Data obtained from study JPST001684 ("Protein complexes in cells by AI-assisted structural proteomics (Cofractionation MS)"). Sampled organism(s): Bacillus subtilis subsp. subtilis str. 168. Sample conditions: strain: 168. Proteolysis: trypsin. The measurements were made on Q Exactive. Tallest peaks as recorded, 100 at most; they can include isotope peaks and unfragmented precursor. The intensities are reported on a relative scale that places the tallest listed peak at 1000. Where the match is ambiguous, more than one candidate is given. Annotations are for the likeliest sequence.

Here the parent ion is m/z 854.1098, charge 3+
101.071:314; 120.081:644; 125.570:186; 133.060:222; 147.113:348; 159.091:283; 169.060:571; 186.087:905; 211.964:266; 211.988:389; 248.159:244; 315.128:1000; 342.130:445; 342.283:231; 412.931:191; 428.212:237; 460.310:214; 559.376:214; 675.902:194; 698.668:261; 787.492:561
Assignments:
m/z 147.11: y1
m/z 248.16: y2
m/z 460.31: y4
m/z 559.38: y5
m/z 787.49: y7
m/z 186.09: b2
m/z 315.13: b3
m/z 428.21: b4
m/z 169.06: b2-NH3
m/z 342.13: int PED
m/z 101.07: immonium Q
m/z 120.08: immonium F
Leading candidate: GQEIAPEDLSASFQNSVIDVLVTK
Confidence: probable, 90%
Mods: none
Calculated mass: 2559.3068 Da
Mass error: +0.3 ppm
Explained intensity: 72%
Cleavages seen: 8 of 23
From protein: tRNA N6-adenosine threonylcarbamoyltransferase (tsaD, O05518)
Observed mass: 2559.308 Da